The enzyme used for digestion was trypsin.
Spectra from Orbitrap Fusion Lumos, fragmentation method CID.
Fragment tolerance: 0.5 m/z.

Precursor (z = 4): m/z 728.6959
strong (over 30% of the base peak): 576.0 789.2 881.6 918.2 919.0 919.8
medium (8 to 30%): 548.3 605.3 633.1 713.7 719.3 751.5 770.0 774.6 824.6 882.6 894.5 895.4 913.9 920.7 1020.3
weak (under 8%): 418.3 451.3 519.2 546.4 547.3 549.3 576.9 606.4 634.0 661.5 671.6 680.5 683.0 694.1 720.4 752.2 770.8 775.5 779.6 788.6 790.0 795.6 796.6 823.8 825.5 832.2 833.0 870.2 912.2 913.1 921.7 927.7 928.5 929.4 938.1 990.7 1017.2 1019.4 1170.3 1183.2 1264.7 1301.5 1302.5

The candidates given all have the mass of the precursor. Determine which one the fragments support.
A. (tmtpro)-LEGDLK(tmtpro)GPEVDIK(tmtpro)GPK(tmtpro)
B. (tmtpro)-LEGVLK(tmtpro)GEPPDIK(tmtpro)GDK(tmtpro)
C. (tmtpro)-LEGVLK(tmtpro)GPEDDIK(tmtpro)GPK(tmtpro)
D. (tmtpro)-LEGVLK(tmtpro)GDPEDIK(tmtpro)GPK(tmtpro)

A

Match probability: 98%
Labelled peaks: y1 (451.3), y2 (548.3), y3 (605.3), y5(2+) (576.0), y10(2+) (824.6), b1 (418.3), b2 (547.3), b4 (719.3), b6 (1264.7), b6(2+) (633.1), b9(2+) (774.6), b11(2+) (881.6), b12(2+) (938.1), b13(3+) (770.0), y14(3+) or b14(3+) (789.2), y2 iso1 (549.3), y3 iso1 (606.4), b4 iso1 (720.4)